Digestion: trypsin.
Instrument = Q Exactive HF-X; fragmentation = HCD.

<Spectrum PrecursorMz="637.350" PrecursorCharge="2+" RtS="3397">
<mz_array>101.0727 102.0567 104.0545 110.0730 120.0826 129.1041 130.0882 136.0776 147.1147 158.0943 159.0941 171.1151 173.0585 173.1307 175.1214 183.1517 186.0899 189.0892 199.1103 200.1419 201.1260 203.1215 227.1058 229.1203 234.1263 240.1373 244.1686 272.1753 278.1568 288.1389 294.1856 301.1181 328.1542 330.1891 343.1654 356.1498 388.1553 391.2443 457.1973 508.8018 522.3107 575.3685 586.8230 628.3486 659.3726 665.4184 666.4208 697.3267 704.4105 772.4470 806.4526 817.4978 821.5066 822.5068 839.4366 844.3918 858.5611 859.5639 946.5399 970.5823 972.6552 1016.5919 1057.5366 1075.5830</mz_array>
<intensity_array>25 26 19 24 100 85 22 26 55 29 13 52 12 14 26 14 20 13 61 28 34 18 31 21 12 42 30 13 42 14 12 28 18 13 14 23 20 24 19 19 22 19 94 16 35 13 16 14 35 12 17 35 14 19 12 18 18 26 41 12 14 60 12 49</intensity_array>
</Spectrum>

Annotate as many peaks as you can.
102.0567  E immonium
104.0545  M immonium
129.1041  y1-H2O
130.0882  y1-NH3
147.1147  y1
171.1151  a2
199.1103  b2
278.1568  y2
328.1542  b3
356.1498  PEE internal
391.2443  y3
457.1973  b4
575.3685  y5
586.8230  y10++
704.4105  y6
817.4978  y7
946.5399  y8
1075.5830  y9

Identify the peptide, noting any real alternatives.
1) TPEEIEALLMK (99%)

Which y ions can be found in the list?
y1, y2, y3, y5, y6, y7, y8, y9 and y10.